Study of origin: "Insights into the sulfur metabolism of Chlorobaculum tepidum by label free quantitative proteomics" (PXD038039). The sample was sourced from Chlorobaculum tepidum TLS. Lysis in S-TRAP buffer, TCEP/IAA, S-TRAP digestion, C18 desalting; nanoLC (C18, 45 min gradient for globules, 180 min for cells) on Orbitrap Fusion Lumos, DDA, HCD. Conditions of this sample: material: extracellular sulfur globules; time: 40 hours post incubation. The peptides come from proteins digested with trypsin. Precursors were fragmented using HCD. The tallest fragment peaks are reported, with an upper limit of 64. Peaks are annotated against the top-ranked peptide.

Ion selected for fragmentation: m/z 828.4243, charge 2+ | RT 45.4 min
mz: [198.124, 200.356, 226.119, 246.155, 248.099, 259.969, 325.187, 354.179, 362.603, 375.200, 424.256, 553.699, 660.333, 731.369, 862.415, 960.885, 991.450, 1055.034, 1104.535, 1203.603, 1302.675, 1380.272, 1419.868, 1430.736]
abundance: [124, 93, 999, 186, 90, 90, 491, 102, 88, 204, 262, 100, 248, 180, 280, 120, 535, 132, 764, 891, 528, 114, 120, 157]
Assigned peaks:
ion	m/z
y2 +AR	246.155
y3 +E	375.200
y6 +GLD	660.333
y7 +A	731.369
y8 +M	862.415
y9 +E	991.450
y10 +I	1104.535
y11 +V	1203.603
y12 +V	1302.675
y13 +Q	1430.736
b3 +GAP	226.119
b4 +Q	354.179
a3	198.124
internal PQV	325.187
internal PQVV	424.256
Top hit: GAPQVVIEMAGLDEAR, 99%
Chemical formula: C70H118N20O24S | Calculated mass: 1654.8349 Da | Error: -0.5 ppm | Bonds covered: 10 of 15 | From protein: Proton transporting ATPase, E1-E2 family (CT1683, Q8KBU9) | Protein positions: 414-429 | Taxon: Chlorobaculum tepidum | Precursor neutral mass: 1654.834 Da | Stretches of unproven order: G1-P3, G11-D13, A15-R16